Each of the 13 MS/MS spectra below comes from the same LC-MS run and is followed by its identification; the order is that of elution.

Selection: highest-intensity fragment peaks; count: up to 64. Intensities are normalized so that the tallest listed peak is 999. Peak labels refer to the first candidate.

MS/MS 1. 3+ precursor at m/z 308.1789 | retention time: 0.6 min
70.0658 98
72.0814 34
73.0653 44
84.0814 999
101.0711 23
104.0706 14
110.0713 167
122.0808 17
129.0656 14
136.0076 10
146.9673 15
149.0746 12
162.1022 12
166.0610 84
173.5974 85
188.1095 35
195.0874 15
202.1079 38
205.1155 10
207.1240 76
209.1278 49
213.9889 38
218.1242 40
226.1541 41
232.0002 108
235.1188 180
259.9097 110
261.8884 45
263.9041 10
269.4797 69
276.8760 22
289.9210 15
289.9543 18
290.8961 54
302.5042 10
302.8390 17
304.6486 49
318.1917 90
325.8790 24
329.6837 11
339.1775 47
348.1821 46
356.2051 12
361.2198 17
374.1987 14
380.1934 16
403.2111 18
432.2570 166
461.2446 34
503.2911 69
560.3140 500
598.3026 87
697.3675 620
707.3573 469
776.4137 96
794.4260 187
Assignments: 205.1155 [y2], 361.2198 [y3], 432.2570 [y4], 503.2911 [y5], 560.3140 [y6], 697.3675 [y7], 794.4260 [y8], 226.1541 [b2], 776.4137 [y8-H2O], 209.1278 [b2-NH3], 173.5974 [b3-NH3++], 403.2111 [b4-NH3], 202.1079 [b4-NH3++], 302.5042 [p-NH3+++], 101.0711 [internal GA-CO], 129.0656 [internal GA], 195.0874 [internal HG], 207.1240 [internal PH-CO], 235.1188 [internal PH], 356.2051 [internal GAAR], 70.0658 [Imm-P], 72.0814 [Imm-V], 84.0814 [Imm-K-NH3], 110.0713 [Imm-H]
Top candidate: KPHGAARSV (99%)
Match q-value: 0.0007; From protein: Mitochondrial fission regulator 1-like (MTFR1L, Q9H019)

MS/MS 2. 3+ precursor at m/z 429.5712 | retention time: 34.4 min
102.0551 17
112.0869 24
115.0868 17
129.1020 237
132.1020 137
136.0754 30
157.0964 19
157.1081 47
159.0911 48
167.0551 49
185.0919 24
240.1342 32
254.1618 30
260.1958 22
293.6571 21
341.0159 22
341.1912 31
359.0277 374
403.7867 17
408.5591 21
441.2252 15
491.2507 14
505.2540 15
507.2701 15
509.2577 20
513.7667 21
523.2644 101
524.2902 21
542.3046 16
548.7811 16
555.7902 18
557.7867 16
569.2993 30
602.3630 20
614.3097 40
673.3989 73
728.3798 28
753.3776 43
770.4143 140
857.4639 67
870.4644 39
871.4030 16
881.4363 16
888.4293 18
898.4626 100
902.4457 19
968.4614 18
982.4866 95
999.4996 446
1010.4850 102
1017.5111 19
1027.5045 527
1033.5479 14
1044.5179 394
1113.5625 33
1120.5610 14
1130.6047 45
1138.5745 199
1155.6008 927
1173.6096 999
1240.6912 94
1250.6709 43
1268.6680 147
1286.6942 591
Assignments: 132.1020 [y1], 260.1958 [y2], 673.3989 [y5], 1033.5479 [y8], 1130.6047 [y9], 254.1618 [b2], 341.1912 [b3], 614.3097 [b5], 770.4143 [b6], 898.4626 [b7], 1027.5045 [b8], 1155.6008 [b9], 1113.5625 [y9-NH3], 753.3776 [b6-NH3], 881.4363 [b7-NH3], 441.2252 [b7-NH3++], 1010.4850 [b8-NH3], 505.2540 [b8-H2O++], 1138.5745 [b9-NH3], 569.2993 [b9-H2O++], 870.4644 [a7], 1286.6942 [p], 542.3046 [internal RQEK], 102.0551 [Imm-E], 112.0869 [Imm-R-NH3], 159.0911 [Imm-W]
Top candidate: RPSSWRQEKI (99%)
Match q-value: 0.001; From protein: Peptidyl-prolyl cis-trans isomerase NIMA-interacting 1 (PIN1, Q13526)

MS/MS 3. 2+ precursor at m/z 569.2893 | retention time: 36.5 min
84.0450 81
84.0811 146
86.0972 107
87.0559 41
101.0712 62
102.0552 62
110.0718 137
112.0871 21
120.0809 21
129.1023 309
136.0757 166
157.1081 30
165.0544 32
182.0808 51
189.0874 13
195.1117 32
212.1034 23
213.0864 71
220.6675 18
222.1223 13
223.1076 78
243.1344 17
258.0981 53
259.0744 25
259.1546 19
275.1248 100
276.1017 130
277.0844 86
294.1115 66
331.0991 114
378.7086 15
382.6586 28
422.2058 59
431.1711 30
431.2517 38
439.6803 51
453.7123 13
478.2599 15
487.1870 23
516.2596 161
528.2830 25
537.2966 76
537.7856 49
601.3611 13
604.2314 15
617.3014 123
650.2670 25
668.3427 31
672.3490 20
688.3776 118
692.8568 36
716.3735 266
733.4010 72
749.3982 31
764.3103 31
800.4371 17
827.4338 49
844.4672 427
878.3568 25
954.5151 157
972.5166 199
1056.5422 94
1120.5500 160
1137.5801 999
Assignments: 294.1115 [y2], 422.2058 [y3], 516.2596 [b4], 617.3014 [b5], 716.3735 [b6], 844.4672 [b7], 972.5166 [b8], 102.0552 [y1-CH4SO], 276.1017 [y2-H2O], 277.0844 [y2-NH3], 827.4338 [b7-NH3], 954.5151 [b8-H2O], 478.2599 [b8-NH3++], 688.3776 [a6], 84.0450 [Imm-Q-NH3], 84.0811 [Imm-K-NH3], 101.0712 [Imm-Q], 112.0871 [Imm-R-NH3], 120.0809 [Imm-F]
Top candidate: RFPDTVKQM(+15.99) (99%)
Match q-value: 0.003

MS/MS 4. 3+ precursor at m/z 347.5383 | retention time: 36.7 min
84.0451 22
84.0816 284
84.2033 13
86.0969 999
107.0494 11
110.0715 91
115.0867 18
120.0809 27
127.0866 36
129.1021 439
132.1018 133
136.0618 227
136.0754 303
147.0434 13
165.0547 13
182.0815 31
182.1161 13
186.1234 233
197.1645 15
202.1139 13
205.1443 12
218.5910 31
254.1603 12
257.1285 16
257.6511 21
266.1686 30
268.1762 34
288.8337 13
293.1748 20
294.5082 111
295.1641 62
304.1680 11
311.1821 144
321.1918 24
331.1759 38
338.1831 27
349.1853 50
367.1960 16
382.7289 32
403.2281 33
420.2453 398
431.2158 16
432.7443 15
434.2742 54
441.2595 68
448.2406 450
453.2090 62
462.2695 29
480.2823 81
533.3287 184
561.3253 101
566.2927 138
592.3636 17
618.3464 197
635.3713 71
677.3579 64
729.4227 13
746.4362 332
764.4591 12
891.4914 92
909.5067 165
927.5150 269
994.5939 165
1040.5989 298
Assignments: 132.1018 [y1], 295.1641 [y2], 480.2823 [y4], 311.1821 [b3], 448.2406 [b4], 561.3253 [b5], 618.3464 [b6], 746.4362 [b7], 909.5067 [b8], 462.2695 [y4-H2O], 293.1748 [b3-H2O], 431.2158 [b4-NH3], 891.4914 [b8-H2O], 127.0866 [a2], 420.2453 [a4], 533.3287 [a5], 1040.5989 [p], 186.1234 [internal GK], 254.1603 [internal PR], 349.1853 [internal GKY], 84.0816 [Imm-K-NH3], 86.0969 [Imm-L/I], 110.0715 [Imm-H], 136.0754 [Imm-Y]
Top candidate: GPRHIGKYL (99%)
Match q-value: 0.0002; From protein: Very large A-kinase anchor protein (CRYBG3, Q68DQ2)

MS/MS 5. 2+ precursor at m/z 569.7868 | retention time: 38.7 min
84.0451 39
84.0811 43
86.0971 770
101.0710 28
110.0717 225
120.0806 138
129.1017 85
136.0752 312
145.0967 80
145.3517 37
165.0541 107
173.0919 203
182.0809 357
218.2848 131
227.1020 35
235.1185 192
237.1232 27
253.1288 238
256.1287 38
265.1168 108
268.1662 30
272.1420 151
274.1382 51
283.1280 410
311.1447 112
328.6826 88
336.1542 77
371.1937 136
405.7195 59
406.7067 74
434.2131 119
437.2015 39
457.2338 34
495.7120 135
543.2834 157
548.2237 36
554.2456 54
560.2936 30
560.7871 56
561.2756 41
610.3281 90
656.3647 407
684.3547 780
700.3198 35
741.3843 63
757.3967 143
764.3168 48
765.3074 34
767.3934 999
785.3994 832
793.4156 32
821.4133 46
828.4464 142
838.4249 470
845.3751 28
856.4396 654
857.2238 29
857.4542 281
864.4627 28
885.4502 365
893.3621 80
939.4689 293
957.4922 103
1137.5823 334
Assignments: 182.0809 [y1], 283.1280 [y2], 434.2131 [b3], 684.3547 [b5], 785.3994 [b6], 856.4396 [b7], 957.4922 [b8], 265.1168 [y2-H2O], 336.1542 [y3-H2O], 437.2015 [y4-H2O], 554.2456 [b4-NH3], 767.3934 [b6-H2O], 838.4249 [b7-H2O], 939.4689 [b8-H2O], 656.3647 [a5], 828.4464 [a7], 561.2756 [p-NH3++], 145.0967 [internal TA-CO], 173.0919 [internal TA], 256.1287 [internal TAT-H2O], 274.1382 [internal TAT], 86.0971 [Imm-L/I], 110.0717 [Imm-H], 136.0752 [Imm-Y]
Top candidate: RYNHITATY (99%)
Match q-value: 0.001; From protein: SNF-related serine/threonine-protein kinase (SNRK, Q9NRH2)

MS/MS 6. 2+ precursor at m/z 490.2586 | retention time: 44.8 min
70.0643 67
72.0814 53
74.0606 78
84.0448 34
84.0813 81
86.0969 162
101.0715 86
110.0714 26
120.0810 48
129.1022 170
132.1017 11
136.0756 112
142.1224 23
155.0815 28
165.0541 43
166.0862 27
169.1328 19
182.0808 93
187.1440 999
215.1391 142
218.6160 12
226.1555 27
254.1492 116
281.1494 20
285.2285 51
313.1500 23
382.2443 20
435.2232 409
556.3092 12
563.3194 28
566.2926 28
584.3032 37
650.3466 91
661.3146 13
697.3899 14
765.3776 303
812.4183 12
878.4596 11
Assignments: 182.0808 [y1], 281.1494 [y2], 435.2232 [y4], 563.3194 [y5], 650.3466 [y6], 765.3776 [y7], 878.4596 [y8], 215.1391 [b2], 74.0606 [a1], 187.1440 [a2], 155.0815 [internal PG], 226.1555 [internal KP], 254.1492 [internal PGV], 382.2443 [internal KPGV], 70.0643 [Imm-P], 72.0814 [Imm-V], 84.0813 [Imm-K-NH3], 86.0969 [Imm-L/I], 136.0756 [Imm-Y]
Top candidate: TLDSKPGVY (99%)
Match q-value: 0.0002; From protein: Protein DENND6A (DENND6A, Q8IWF6)

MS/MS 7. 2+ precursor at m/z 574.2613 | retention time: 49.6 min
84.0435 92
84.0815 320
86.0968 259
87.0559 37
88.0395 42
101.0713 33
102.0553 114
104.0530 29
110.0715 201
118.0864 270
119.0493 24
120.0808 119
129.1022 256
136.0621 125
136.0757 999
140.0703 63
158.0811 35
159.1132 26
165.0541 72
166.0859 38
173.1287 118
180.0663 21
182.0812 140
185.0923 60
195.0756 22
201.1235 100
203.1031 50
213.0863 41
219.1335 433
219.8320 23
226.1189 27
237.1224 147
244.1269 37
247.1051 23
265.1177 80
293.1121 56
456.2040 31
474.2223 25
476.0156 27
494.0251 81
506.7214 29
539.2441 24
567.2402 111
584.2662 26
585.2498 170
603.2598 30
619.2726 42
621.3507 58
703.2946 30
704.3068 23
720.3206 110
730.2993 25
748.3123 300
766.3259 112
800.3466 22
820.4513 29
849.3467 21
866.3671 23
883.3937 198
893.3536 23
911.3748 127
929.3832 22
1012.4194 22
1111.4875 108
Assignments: 118.0864 [y1], 219.1335 [y2], 474.2223 [b4], 603.2598 [b5], 766.3259 [b6], 929.3832 [b7], 201.1235 [y2-H2O], 213.0863 [b2-H2O], 456.2040 [b4-H2O], 585.2498 [b5-H2O], 748.3123 [b6-H2O], 911.3748 [b7-H2O], 1012.4194 [b8-H2O], 506.7214 [b8-H2O++], 102.0553 [a1], 203.1031 [a2], 237.1224 [internal YT-CO], 244.1269 [internal DK], 265.1177 [internal YT], 293.1121 [internal EY], 84.0435 [Imm-E-H2O], 84.0815 [Imm-K-NH3], 88.0395 [Imm-D], 136.0757 [Imm-Y]
Top candidate: ETDKEYYTV (99%)
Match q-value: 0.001; From protein: Tyrosine-protein kinase JAK1 (JAK1, P23458)

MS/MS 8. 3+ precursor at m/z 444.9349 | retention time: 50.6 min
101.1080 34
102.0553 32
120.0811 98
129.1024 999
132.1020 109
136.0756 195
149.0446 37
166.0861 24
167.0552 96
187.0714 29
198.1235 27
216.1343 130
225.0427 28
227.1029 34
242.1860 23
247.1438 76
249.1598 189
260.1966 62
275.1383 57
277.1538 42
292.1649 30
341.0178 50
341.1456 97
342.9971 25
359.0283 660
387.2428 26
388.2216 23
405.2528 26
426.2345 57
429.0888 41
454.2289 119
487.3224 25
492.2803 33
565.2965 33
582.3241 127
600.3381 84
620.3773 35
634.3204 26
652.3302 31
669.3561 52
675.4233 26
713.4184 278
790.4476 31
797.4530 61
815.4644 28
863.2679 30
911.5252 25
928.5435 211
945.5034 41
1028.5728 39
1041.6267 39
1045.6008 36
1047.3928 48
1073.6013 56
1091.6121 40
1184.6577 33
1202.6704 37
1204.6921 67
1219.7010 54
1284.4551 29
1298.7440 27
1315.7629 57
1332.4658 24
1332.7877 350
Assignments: 132.1020 [y1], 260.1966 [y2], 487.3224 [y4], 713.4184 [y6], 928.5435 [y8], 1041.6267 [y9], 1204.6921 [y10], 292.1649 [b2], 405.2528 [b3], 492.2803 [b4], 620.3773 [b5], 1073.6013 [b9], 242.1860 [y2-H2O], 911.5252 [y8-NH3], 275.1383 [b2-NH3], 387.2428 [b3-H2O], 388.2216 [b3-NH3], 1184.6577 [b10-NH3], 101.1080 [a1], 1045.6008 [a9], 1332.7877 [p], 341.1456 [internal PEN], 454.2289 [internal PENL], 582.3241 [internal PENLK], 102.0553 [Imm-E], 136.0756 [Imm-Y]
Top candidate: KYISKPENLKL (99%)
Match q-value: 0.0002

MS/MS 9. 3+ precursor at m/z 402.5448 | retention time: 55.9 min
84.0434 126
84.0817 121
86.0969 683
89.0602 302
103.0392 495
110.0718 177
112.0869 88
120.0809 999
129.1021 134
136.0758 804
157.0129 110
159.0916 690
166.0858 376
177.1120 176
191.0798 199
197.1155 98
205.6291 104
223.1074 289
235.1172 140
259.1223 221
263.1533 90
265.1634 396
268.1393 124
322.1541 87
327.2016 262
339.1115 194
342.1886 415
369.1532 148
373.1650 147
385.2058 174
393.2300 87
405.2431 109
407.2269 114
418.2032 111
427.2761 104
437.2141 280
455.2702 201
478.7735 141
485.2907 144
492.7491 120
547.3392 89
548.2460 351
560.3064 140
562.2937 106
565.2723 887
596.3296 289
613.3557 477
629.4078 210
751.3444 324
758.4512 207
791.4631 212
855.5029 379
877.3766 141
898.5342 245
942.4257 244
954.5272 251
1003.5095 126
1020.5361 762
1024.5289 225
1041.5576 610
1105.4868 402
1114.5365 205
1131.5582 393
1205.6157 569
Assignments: 166.0858 [y1], 437.2141 [y3], 565.2723 [y4], 751.3444 [y5], 1020.5361 [y7], 342.1886 [b3], 455.2702 [b4], 385.2058 [b6++], 548.2460 [y4-NH3], 1003.5095 [y7-NH3], 1131.5582 [y8-NH3], 427.2761 [a4], 1205.6157 [p], 84.0434 [Imm-Q-NH3], 86.0969 [Imm-L/I], 112.0869 [Imm-R-NH3], 120.0809 [Imm-F], 159.0916 [Imm-W]
Top candidate: GQRIWQRDF (99%)
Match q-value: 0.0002; From protein: COP9 signalosome complex subunit 8 (COPS8, Q99627)

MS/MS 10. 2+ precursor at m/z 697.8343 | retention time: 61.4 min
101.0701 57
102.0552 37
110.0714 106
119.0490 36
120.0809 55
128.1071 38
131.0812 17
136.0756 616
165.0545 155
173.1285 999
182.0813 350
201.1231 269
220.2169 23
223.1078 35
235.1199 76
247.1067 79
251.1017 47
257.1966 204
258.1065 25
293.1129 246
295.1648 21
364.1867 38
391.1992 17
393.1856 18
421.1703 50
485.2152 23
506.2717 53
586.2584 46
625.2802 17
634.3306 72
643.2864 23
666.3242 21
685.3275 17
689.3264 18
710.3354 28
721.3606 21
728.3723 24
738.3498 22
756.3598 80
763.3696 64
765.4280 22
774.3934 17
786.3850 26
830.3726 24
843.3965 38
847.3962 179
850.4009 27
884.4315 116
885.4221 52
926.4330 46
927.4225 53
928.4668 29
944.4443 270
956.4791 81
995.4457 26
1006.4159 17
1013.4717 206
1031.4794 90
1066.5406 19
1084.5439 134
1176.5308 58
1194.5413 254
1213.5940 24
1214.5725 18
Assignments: 182.0813 [y1], 710.3354 [y6], 847.3962 [y7], 944.4443 [y8], 1031.4794 [y9], 1194.5413 [y10], 201.1231 [b2], 364.1867 [b3], 685.3275 [b6], 786.3850 [b7], 843.3965 [b8], 956.4791 [b9], 1084.5439 [b10], 1213.5940 [b11], 293.1129 [y2-H2O], 421.1703 [y3-H2O], 830.3726 [y7-NH3], 926.4330 [y8-H2O], 927.4225 [y8-NH3], 1013.4717 [y9-H2O], 1176.5308 [y10-H2O], 1066.5406 [b10-H2O], 173.1285 [a2], 689.3264 [p-NH3++], 223.1078 [internal YS-CO], 235.1199 [internal PH], 251.1017 [internal YS], 258.1065 [internal QE], 393.1856 [internal PHTG], 485.2152 [internal YSPH], 506.2717 [internal PHTGI], 634.3306 [internal PHTGIQ], 101.0701 [Imm-Q], 102.0552 [Imm-E], 110.0714 [Imm-H], 136.0756 [Imm-Y]
Top candidate: SIYSPHTGIQEY (99%)
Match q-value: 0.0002; From protein: Carboxypeptidase Q (CPQ, Q9Y646)

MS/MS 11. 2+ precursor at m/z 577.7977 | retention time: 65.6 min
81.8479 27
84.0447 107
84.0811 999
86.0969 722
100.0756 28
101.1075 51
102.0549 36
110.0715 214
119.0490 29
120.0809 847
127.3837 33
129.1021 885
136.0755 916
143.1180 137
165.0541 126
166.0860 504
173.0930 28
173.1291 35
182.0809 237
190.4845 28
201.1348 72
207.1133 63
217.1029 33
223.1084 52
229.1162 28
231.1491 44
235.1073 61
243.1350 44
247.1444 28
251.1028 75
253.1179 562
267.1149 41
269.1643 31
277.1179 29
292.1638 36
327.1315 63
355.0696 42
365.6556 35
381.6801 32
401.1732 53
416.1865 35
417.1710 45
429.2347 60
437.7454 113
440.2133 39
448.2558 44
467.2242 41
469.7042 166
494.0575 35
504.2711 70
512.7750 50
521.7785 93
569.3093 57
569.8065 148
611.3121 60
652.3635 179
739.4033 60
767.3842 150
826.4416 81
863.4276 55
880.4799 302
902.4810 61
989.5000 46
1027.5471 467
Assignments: 166.0860 [y1], 253.1179 [y2], 416.1865 [y3], 863.4276 [y7], 292.1638 [b2], 739.4033 [b6], 902.4810 [b7], 989.5000 [b8], 235.1073 [y2-H2O], 101.1075 [a1], 448.2558 [internal KTAF], 84.0811 [Imm-K-NH3], 120.0809 [Imm-F], 136.0755 [Imm-Y]
Top candidate: KYKTAFYSF (98%)
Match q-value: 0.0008; From protein: Farnesyl pyrophosphate synthase (FDPS, P14324)

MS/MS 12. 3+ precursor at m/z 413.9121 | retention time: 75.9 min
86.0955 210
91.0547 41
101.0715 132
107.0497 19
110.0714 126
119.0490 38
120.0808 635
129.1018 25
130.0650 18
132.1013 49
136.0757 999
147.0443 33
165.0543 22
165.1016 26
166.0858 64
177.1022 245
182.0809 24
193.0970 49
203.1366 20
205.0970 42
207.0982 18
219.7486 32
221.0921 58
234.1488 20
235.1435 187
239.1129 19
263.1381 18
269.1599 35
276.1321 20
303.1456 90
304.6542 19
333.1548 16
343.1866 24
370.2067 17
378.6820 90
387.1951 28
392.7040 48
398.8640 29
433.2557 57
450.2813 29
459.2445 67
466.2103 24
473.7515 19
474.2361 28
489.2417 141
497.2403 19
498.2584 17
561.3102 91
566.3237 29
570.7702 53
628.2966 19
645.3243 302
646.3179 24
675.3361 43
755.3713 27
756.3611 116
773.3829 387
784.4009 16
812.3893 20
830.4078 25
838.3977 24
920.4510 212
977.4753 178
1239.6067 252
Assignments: 132.1013 [y1], 269.1599 [y2], 370.2067 [y3], 235.1435 [y4++], 566.3237 [y5], 433.2557 [b3], 561.3102 [b4], 303.1456 [b2-NH3], 86.0955 [Imm-L/I], 101.0715 [Imm-Q], 110.0714 [Imm-H], 136.0757 [Imm-Y]
Top candidate: RYIQLPVTHL (99%)
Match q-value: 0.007; From protein: GPI inositol-deacylase (PGAP1, Q75T13)
Likely interfering peptide: VYGFQWRHF/3 at m/z 413.87, with 166.0858 [y1], 263.1381 [b2], 459.2445 [y3], 645.3243 [y4], 773.3829 [y5], 920.4510 [y6], 977.4753 [y7]

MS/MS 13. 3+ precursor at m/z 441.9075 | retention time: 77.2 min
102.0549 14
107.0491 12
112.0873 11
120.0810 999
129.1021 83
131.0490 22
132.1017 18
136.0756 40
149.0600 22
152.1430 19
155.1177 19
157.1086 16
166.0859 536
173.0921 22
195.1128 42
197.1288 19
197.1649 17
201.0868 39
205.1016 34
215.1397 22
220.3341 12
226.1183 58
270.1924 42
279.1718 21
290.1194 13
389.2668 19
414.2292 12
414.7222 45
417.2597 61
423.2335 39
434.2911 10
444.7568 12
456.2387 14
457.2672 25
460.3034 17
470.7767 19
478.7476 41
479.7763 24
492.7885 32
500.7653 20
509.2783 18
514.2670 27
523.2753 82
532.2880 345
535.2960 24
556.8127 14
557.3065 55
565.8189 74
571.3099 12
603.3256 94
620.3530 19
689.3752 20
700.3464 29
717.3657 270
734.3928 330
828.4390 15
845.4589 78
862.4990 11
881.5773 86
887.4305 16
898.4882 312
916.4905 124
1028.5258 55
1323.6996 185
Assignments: 166.0859 [y1], 279.1718 [y2], 270.1924 [b2], 417.2597 [b3], 532.2880 [b4], 603.3256 [b5], 717.3657 [b6], 845.4589 [b7], 423.2335 [b7++], 916.4905 [b8], 523.2753 [b9++], 700.3464 [b6-NH3], 828.4390 [b7-NH3], 414.2292 [b7-H2O++], 414.7222 [b7-NH3++], 898.4882 [b8-H2O], 1028.5258 [b9-NH3], 571.3099 [b10-NH3++], 389.2668 [a3], 689.3752 [a6], 1323.6996 [p], 173.0921 [internal AE-CO], 201.0868 [internal AE], 102.0549 [Imm-E], 112.0873 [Imm-R-NH3], 120.0810 [Imm-F]
Top candidate: RLFDANKAELF (99%)
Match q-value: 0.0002; From protein: Spectrin beta chain, non-erythrocytic 1 (SPTBN1, Q01082)

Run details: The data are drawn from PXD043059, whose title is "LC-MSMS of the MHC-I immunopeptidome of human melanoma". The sample derives from Homo sapiens. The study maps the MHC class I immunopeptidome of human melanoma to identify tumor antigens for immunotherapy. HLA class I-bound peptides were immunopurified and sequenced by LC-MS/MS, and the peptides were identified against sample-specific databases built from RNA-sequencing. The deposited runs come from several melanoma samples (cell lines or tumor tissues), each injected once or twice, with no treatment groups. Sample details: extract: MHC class I immunoprecipitated peptides. A protease was not used on the sample before the peptides were measured. The measurements were made on orbitrap.